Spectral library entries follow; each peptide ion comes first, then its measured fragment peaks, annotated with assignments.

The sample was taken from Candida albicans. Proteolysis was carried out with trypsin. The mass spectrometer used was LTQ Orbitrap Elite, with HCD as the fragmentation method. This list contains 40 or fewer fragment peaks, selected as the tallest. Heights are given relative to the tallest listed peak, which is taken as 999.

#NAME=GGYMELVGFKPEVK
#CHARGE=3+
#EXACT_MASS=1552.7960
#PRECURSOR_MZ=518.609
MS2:
[136.077]=999 "immonium Y"
[120.082]=202 "immonium F"
[129.103]=189 "y1-H2O+"
[215.140]=175 "int(EL-CO)"
[261.092]=157 "int(ME)"
[472.279]=125 "y4+"
[804.466]=121 "y7+"
[147.114]=115 "y1+"
[633.343]=96
[246.182]=91 "y2+"
[796.406]=87
[243.135]=77 "int(EL)"
[233.166]=76
[185.166]=76 "int(LV-CO)"
[299.063]=73
[193.098]=72
[233.096]=69 "int(ME-CO)"
[130.087]=69 "y1-NH3+"
[104.054]=67 "immonium M"
[197.130]=64
[374.177]=64 "int(MEL)"
[219.114]=62
[175.120]=60
[903.535]=59 "y8+"
[267.118]=49
[278.115]=47 "b3+"
[119.050]=43
[654.312]=43
[773.503]=41
[326.173]=38 "int(PEV)"
[102.056]=37 "immonium E"
[115.051]=37 "b2+"
[227.104]=34 "int(PE)"
[183.150]=33
[101.072]=32
[717.418]=31
[452.274]=31 "y8++"
[173.129]=30
[213.161]=29 "int(LV)"
[658.360]=29
END
Match confidence: very high, 99%

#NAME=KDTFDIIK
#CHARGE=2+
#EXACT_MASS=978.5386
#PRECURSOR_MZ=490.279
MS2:
[120.082]=999 "immonium F"
[129.103]=627 "y1-H2O+"
[147.114]=567 "y1+"
[130.087]=337 "y1-NH3+"
[663.350]=293
[110.072]=215
[319.163]=191
[217.083]=187 "int(DT)"
[479.180]=152 "int(DTFD)"
[851.456]=146 "y7+"
[136.077]=141
[834.409]=136
[244.167]=129
[189.088]=121 "int(DT-CO)"
[260.198]=117 "y2+"
[175.120]=114
[173.130]=110
[607.276]=102 "b5+"
[720.362]=98 "b6+"
[364.153]=94 "int(DTF)"
[736.424]=90 "y6+"
[201.125]=86
[451.269]=82
[590.249]=79 "b5-NH3+"
[244.131]=68 "b2+"
[128.108]=63
[200.140]=63
[215.140]=61
[101.072]=60
[246.182]=58
[226.120]=57 "b2-H2O+"
[871.440]=56
[262.141]=56
[648.376]=55
[231.114]=55
[119.083]=54
[373.283]=51 "y3+"
[492.208]=50
[592.266]=50
[173.057]=50
END
Match confidence: very high, 99%